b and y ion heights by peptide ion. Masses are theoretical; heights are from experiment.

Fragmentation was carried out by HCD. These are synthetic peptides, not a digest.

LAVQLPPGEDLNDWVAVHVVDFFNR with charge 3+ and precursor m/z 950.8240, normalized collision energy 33
175.119 9 y1
185.128 28 b2
284.197 19 b3
289.162 3 y2
412.255 36 b4
436.230 5 y3
517.264 6 y8^2
525.340 14 b5
566.799 1 y9^2
583.299 47 y4
602.317 1 y10^2
622.392 1 b6
698.326 13 y5
744.891 2 y12^2
776.466 1 b8
797.394 25 y6
802.404 1 y13^2
859.426 2 y14^2
896.462 23 y7
915.968 3 y15^2
973.481 2 y16^2
1033.521 48 y8
1066.513 7 y18^2
1115.040 17 y19^2
1132.590 16 y9
1134.587 5 b21^2
1163.566 100 y20^2
1203.627 35 y10
1220.108 1 y21^2
1302.695 15 y11
1488.775 22 y12
1603.802 6 y13
1717.844 5 y14
1830.929 4 y15
1945.956 1 y16

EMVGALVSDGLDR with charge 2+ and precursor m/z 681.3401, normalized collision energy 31
175.119 41 y1
261.090 60 b2
290.146 2 y2
360.159 15 b3
403.230 2 y3
417.180 4 b4
437.735 1 y8^2
460.251 49 y4
473.254 6 y9^2
488.217 7 b5
551.299 4 y11^2
575.278 18 y5
601.301 4 b6
662.310 98 y6
761.379 100 y7
874.463 66 y8
902.429 1 b9
945.500 22 y9
1002.521 99 y10
1072.534 1 b11
1101.590 29 y11
1187.561 1 b12
1232.630 1 y12

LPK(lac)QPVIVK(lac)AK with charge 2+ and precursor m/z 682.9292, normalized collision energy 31
147.113 19 y1
211.144 12 b2
218.150 22 y2
365.247 1 y6^2
368.224 2 b6^2
411.260 40 b3
413.773 3 y7^2
418.266 25 y3
517.334 12 y4
539.319 24 b4
577.861 3 y9^2
609.876 1 b10^2
626.387 83 y10^2
630.419 7 y5
729.487 2 y6
735.440 9 b6
826.540 100 y7
848.524 4 b7
947.592 5 b8
954.598 18 y8
1147.708 1 b9
1154.714 13 y9
1218.746 2 b10